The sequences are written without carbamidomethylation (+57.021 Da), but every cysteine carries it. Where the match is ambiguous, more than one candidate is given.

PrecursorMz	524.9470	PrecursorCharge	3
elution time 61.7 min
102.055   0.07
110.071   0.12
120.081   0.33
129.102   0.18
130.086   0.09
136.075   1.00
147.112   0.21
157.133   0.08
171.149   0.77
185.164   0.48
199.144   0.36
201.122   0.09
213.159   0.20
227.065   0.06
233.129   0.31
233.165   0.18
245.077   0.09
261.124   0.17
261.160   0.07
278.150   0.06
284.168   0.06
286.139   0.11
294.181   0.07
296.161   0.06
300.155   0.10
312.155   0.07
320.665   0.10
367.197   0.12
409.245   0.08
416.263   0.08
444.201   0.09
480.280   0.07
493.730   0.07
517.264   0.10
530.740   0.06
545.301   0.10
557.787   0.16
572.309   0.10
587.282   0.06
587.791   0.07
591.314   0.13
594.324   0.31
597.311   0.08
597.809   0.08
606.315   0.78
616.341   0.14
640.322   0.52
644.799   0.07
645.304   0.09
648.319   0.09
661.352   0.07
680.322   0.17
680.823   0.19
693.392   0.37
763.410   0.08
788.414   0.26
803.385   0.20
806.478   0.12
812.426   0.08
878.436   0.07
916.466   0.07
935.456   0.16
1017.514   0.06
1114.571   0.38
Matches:
  VVYPPTIYPVCHK	firm
PTMs: only the fixed ones | Theoretical neutral mass: 1571.8170 Da | Backbone bonds with an ion: 10 of 12 | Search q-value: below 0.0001 | Residues whose order the peaks leave open: P9-V10
Marked peaks:
- imm(Y), 136.08
- y10 2+, 606.32
- a2, 171.15
- y5, 640.32
- y9, 1114.57
- b2, 199.14
- int. YP-CO, 233.13
- y1, 147.11
- y6, 803.39
- y1-H2O, 129.10
- int. YP, 261.12
- y9 2+, 557.79
- imm(H), 110.07
- int. PPTIY, 572.31
- y5 2+, 320.67
- y1-NH3, 130.09
- y3, 444.20
- y10-H2O 2+ isotope, 597.81
- y10-H2O 2+, 597.31
- int. PPTI, 409.25
- y7, 916.47
- y5-NH3 2+, 312.16
- int. PPT-H2O, 278.15
- int. PPT, 296.16
- y8, 1017.51
- y2, 284.17
Further peaks fit a co-eluting peptide: LGDFAEGIAR [z=2] - b3 286.14, y4 416.26, y5 545.30, y6 616.34, y7 763.41, y8 878.44, y9 935.46

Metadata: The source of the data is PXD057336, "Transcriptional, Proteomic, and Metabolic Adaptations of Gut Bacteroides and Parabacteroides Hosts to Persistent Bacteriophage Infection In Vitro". Peptides were generated by digestion with trypsin. Setup: Orbitrap Exploris 480, HCD.